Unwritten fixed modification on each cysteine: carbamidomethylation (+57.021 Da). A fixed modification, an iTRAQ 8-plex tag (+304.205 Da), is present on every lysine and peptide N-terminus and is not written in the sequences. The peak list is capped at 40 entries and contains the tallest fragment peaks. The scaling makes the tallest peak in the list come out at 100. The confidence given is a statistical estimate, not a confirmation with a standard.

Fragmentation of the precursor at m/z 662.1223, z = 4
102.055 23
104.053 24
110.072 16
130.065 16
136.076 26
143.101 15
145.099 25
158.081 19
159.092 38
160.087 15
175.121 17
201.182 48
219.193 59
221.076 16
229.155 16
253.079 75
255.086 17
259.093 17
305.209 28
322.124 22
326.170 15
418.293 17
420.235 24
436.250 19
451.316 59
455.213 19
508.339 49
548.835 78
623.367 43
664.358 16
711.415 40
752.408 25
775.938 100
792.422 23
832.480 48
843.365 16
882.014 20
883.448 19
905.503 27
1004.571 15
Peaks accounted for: 102.055 is immonium E, 104.053 is immonium M, 326.170 is int PID, 436.250 is b1, 451.316 is y1, 455.213 is int PIDE, 508.339 is y2, 548.835 is b4++, 623.367 is y3, 664.358 is b3, 711.415 is b7++, 752.408 is y4, 775.938 is b8++, 832.480 is b9++, 882.014 is b10++, 883.448 is y5
Likeliest peptide: MLDKPIDEIVMEDGK
Reliability: very high, 99%
Could also be: none close
Monoisotopic mass: 2644.4584 Da; Mass error: +0.6 ppm; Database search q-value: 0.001; Source protein: Rab GDP dissociation inhibitor (C7M84_002614, A0A3R7N6N6); Taxon: Penaeus vannamei; Neutral mass: 2644.460 Da

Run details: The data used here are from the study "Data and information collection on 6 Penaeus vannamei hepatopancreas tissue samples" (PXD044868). Taxon: Penaeus vannamei. Conditions of this sample: material: hepatopancreas; treatment: white spot syndrome virus infection; time: 12 h post infection. Proteolytic enzyme: trypsin. The mass spectrometer was Q Exactive HF.